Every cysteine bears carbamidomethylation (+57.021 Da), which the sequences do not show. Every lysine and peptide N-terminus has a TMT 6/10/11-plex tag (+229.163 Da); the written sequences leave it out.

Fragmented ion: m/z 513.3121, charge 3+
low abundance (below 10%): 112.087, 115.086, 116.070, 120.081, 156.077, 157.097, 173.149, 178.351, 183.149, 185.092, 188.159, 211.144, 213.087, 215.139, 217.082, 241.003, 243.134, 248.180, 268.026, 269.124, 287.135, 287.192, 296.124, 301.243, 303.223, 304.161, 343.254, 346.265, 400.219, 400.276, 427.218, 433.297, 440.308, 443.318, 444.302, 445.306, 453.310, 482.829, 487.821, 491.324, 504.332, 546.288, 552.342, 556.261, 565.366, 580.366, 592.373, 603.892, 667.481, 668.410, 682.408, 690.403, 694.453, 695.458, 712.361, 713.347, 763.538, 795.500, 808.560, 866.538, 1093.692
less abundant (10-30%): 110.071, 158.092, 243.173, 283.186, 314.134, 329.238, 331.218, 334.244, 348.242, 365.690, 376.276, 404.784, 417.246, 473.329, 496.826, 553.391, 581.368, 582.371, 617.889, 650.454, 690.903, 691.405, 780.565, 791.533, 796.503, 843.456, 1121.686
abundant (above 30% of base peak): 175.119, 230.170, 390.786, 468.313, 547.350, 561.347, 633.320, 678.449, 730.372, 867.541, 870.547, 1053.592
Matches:
1. VRPLLPSELER (99%)
PTMs: only the fixed ones
Molecular formula: C66[13C]4H121N18[15N]O19
Explained intensity: 60%
Bonds covered: 9 of 10
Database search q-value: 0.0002
Protein's organism: Homo sapiens
Observed mass: 1536.914 Da
Fragment matches:
mz,ion
175.119,y1
304.161,y2
417.246,y3
546.288,y4
633.320,y5
730.372,y6
365.690,y6++
843.456,y7
1053.592,y9
329.238,b1
243.173,b2++
348.242,b4++
808.560,b5
404.784,b5++
453.310,b6++
496.826,b7++
1121.686,b8
561.347,b8++
617.889,b9++
682.408,b10++
158.092,y1-NH3
287.135,y2-NH3
400.219,y3-NH3
712.361,y6-H2O
713.347,y6-NH3
468.313,b2-NH3
565.366,b3-NH3
283.186,b3-NH3++
678.449,b4-NH3
791.533,b5-NH3
444.302,b6-H2O++
487.821,b7-H2O++
552.342,b8-H2O++
301.243,a1
780.565,a5
1093.692,a8
157.097,int. PS-CO
183.149,int. PL-CO
185.092,int. PS
211.144,int. PL
215.139,int. EL-CO
217.082,int. SE
243.134,int. EL
296.124,int. PSE-H2O
314.134,int. PSE
427.218,int. LPSE
556.261,int. PSELE
112.087,immonium R-NH3
230.170,tag ion

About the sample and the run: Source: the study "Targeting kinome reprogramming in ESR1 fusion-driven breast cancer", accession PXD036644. Species listed for the study: Homo sapiens and Mus musculus. Recorded for this sample: material: patient-derived xenograft tumor; clinical group: ER-positive breast cancer; fraction: 05. For digestion, trypsin was used. The spectra come from LTQ Orbitrap, and fragmentation was by HCD.